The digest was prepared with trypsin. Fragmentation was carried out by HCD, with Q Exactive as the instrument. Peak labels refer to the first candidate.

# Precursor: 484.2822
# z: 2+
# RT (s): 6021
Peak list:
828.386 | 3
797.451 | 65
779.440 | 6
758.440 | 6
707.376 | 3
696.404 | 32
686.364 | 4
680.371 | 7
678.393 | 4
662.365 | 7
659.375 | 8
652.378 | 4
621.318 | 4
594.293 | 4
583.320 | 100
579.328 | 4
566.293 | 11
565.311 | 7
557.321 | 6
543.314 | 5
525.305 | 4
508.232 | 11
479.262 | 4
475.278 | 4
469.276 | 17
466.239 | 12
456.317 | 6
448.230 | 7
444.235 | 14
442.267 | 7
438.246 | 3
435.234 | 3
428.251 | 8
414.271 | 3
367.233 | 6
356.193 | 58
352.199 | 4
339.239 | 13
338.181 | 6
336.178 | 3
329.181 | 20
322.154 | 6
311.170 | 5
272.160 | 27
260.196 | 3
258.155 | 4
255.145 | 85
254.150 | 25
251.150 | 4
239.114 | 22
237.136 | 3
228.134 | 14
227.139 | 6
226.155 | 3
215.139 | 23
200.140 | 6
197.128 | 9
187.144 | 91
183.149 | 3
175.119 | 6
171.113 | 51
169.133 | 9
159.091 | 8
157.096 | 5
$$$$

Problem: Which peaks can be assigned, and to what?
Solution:
m/z 255.15: y2 +HV
m/z 356.19: y3 +T
m/z 469.28: y4 +I
m/z 583.32: y5 +N
m/z 696.40: y6 +I
m/z 797.45: y7 +T
m/z 171.11: b2 +GI
m/z 272.16: b3 +T
m/z 237.14: y2-H2O
m/z 338.18: y3-H2O
m/z 565.31: y5-H2O
m/z 566.29: y5-NH3
m/z 678.39: y6-H2O
m/z 779.44: y7-H2O
m/z 254.15: b3-H2O
m/z 367.23: b4-H2O
m/z 475.28: prec-H2O(2+)
m/z 187.14: int. IT-CO
m/z 197.13: int. IT-H2O
m/z 200.14: int. IN-CO
m/z 215.14: int. IT
m/z 228.13: int. IN
m/z 239.11: int. TH
m/z 311.17: int. TIN-H2O
m/z 329.18: int. TIN
m/z 352.20: int. ITH
m/z 442.27: int. ITIN
m/z 466.24: int. NITH

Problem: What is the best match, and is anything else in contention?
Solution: GITINITHV
Probability: 0.99
Runners-up: none in contention